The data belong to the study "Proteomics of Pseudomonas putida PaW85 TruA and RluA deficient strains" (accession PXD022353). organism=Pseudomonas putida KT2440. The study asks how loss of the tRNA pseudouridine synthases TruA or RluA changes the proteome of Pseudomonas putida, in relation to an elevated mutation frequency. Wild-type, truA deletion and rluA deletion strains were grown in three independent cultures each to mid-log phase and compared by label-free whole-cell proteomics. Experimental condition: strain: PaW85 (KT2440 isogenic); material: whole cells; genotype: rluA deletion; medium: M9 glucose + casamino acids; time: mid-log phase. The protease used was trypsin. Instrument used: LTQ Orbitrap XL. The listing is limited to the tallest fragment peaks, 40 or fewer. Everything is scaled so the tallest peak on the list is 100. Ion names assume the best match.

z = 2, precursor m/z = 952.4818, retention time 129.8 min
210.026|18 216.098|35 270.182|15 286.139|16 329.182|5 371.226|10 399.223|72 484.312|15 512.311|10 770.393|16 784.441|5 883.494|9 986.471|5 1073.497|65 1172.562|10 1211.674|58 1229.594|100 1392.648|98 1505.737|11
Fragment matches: 270.18 = b3+, 286.14 = internal GVE, 371.23 = a4+, 399.22 = b4+, 484.31 = a5+, 512.31 = b5+, 770.39 = y6+, 986.47 = y8+, 1073.50 = y9+, 1172.56 = y10+, 1229.59 = y11+, 1392.65 = y12+, 1505.74 = y13+
Shortlist:
1. LGVEIYGVSTDTHFTHK (99%)
Modifications: none
Chemical formula: C86H130N22O27
Calculated monoisotopic mass: 1902.9476 Da
Precursor error: +0.8 ppm
Explained intensity: 77%
Backbone bonds with an ion: 8 of 16
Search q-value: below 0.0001
From protein: Alkyl hydroperoxide reductase C (ahpC, Q88K52)
Position in protein: 64-80
Order not fixed by the main ion series: L1-V3, T10-D11, T12-K17